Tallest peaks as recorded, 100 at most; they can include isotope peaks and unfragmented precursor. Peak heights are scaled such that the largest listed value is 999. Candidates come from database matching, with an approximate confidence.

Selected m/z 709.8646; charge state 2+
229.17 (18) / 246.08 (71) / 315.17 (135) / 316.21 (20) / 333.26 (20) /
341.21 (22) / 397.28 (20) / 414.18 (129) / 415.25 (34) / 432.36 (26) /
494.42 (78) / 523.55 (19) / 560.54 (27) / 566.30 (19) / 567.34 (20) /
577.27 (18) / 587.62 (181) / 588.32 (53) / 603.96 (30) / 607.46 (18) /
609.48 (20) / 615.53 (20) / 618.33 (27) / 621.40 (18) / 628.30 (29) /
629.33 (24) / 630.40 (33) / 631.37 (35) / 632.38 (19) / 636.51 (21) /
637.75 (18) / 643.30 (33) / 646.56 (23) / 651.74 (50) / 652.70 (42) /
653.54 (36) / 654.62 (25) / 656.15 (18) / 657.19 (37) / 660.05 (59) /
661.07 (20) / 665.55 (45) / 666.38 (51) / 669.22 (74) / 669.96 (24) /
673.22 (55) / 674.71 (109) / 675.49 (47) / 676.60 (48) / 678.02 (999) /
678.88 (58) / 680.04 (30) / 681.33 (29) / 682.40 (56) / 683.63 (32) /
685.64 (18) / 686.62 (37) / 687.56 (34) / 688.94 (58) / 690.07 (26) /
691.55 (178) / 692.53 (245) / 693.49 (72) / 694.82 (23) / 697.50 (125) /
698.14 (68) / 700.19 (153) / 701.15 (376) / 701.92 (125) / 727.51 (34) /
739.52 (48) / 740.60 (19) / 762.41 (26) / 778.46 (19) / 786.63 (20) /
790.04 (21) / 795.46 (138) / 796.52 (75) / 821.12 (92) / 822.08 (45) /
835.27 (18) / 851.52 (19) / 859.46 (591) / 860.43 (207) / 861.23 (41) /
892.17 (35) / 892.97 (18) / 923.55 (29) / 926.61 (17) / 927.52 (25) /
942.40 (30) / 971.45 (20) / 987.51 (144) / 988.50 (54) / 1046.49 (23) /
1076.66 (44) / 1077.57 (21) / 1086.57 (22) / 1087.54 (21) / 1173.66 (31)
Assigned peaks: 577.27 y5 | 691.55 y6 | 762.41 y7 | 859.46 y8 | 987.51 y9 | 1086.57 y10 | 315.17 b3-H2O | 414.18 b4-H2O | 927.52 a9 | 587.62 y11++ or b11++ | 701.15 precursor-H2O++ | 860.43 y8 13C | 988.50 y9 13C
Interpretation: NMSVKPANLM[Oxidation]AAR (confident)
Modified residues: oxidation on M10; Formula: C58H103N19O18S2; Calculated mass: 1417.7170 Da; Precursor error: -1.7 ppm; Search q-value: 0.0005; Organism: Magallana gigas

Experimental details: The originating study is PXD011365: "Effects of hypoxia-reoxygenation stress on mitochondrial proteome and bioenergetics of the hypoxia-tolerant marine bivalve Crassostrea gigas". Biological source: Magallana gigas. The study asks how hypoxia-reoxygenation stress changes mitochondrial function and the mitochondrial proteome and phosphoproteome of the hypoxia-tolerant Pacific oyster. Gill mitochondria from oysters exposed to normoxia (control), 24 h hypoxia, or hypoxia followed by 1 h reoxygenation were analysed. Total mitochondrial proteome (n=3 per condition) and phosphoprotein-enriched fractions (n=5 per condition) were measured. Conditions of this sample: material: gill mitochondria; extract: phosphoprotein-enriched mitochondrial proteins. Digestion: trypsin. Fragments were measured at unit resolution, so match them within 0.5 m/z.